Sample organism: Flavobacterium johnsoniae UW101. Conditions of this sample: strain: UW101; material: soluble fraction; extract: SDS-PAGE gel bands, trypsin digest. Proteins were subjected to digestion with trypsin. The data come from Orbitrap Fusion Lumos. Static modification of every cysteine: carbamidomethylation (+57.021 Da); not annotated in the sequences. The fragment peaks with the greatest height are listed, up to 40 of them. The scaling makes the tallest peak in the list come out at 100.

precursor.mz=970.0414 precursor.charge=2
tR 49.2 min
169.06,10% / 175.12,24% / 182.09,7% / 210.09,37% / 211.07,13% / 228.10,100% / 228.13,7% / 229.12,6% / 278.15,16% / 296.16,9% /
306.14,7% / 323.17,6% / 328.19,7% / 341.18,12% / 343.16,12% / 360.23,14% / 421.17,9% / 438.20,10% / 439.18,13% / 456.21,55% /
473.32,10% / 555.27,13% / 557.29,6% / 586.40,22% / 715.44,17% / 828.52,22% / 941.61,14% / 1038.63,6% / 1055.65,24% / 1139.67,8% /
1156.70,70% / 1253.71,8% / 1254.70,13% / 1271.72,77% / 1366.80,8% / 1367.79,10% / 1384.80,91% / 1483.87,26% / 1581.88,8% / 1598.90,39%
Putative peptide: [Acetyl]-ANIDVLDTNLLELLGKR (possible)
Observed mass: 1938.068 Da
Assigned peaks: y1 at 175.12 | y3 at 360.23 | y4 at 473.32 | y5 at 586.40 | y6 at 715.44 | y7 at 828.52 | y8 at 941.61 | y9 at 1055.65 | y10 at 1156.70 | y11 at 1271.72 | y12 at 1384.80 | y13 at 1483.87 | y14 at 1598.90 | b2 at 228.10 | b3 at 341.18 | b4 at 456.21 | b5 at 555.27 | y9-NH3 at 1038.63 | y10-NH3 at 1139.67 | y11-H2O at 1253.71 | y11-NH3 at 1254.70 | y12-H2O at 1366.80 | y12-NH3 at 1367.79 | y14-NH3 at 1581.88 | b2-H2O at 210.09 | b2-NH3 at 211.07 | b3-H2O at 323.17 | b4-H2O at 438.20 | b4-NH3 at 439.18 | internal-NI at 228.13 | internal-ID at 229.12 | internal-IDV at 328.19 | internal-NID at 343.16